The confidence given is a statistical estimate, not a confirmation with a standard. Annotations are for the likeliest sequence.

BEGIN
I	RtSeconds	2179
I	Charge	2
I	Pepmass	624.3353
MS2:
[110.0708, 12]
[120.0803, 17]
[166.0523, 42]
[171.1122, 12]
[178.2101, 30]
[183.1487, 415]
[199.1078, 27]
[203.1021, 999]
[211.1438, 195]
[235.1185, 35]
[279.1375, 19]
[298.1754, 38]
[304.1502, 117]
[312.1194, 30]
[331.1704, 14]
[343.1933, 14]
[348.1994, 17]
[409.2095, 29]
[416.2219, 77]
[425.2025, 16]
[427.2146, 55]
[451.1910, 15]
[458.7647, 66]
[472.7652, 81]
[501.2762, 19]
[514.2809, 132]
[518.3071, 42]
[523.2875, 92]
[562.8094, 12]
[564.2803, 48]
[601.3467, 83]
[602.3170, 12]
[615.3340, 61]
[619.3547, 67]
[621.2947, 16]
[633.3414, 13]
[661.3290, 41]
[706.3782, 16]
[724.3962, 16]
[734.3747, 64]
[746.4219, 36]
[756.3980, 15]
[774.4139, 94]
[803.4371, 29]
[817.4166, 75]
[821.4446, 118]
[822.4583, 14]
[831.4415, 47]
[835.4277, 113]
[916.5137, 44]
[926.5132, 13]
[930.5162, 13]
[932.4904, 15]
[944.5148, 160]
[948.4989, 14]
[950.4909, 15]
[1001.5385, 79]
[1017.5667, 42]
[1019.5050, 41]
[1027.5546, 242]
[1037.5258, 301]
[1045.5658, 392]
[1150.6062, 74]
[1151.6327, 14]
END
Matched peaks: no assignments
Call: no reliable match
Neutral mass: 1246.656 Da

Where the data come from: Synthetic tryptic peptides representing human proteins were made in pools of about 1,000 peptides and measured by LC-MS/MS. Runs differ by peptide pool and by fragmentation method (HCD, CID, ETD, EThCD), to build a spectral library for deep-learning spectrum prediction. Acquisition details: instrument Orbitrap Fusion ETD, fragmentation HCD. The sample consists of synthetic peptides.